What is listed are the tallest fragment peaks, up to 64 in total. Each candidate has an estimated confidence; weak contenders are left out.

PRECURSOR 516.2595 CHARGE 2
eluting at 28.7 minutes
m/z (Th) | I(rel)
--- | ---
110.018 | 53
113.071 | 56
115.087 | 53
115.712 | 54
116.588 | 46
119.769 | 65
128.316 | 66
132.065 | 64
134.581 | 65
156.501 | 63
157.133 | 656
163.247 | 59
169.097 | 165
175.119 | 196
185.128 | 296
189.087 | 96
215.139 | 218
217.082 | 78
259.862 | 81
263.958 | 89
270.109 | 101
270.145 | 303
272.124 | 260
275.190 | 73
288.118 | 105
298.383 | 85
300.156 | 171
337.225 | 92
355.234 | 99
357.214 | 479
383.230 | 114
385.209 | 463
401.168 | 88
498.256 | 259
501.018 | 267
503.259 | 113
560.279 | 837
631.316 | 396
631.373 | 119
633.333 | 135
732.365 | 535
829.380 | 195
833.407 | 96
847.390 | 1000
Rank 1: ALDTAGVNDR
Reliability: very high, 99%
Chemical formula: C41H70N14O17
Explained intensity: 54%
Bonds covered: 6 of 9
Species: Streptococcus pneumoniae
Measured neutral mass: 1030.504 Da
Cleavage: one end was not made by the enzyme
Order not fixed by the main ion series: A1-L2, V7-D9
Peak assignments: {"a2": 157.133, "y1": 175.119, "b2": 185.128, "DT-CO internal": 189.087, "DT internal": 217.082, "DTA-H2O internal": 270.109, "DTA internal": 288.118, "b3": 300.156, "y4": 503.259, "y5": 560.279, "y6": 631.316, "y7": 732.365, "y8-H2O": 829.380, "y8": 847.390}

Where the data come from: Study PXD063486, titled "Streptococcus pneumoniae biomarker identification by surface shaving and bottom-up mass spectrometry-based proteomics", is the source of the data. The material is from Streptococcus pneumoniae. Surface proteomics of 11 genetically diverse clinical Streptococcus pneumoniae strains, selected by pan-genome analysis, to find species-specific protein and peptide biomarkers for diagnostics and treatment targets. Each strain was surface-shaved with trypsin in three biological replicates and analysed by label-free LC-MS/MS. Experimental condition: strain: CCUG 17113; material: intact cells (surface-shaved peptides); medium: Columbia agar with 5% horse blood; time: 18 h (stationary phase); extract: trypsin surface shaving; method: Orbitrap Fusion Lumos, DDA. Protein cleavage by trypsin.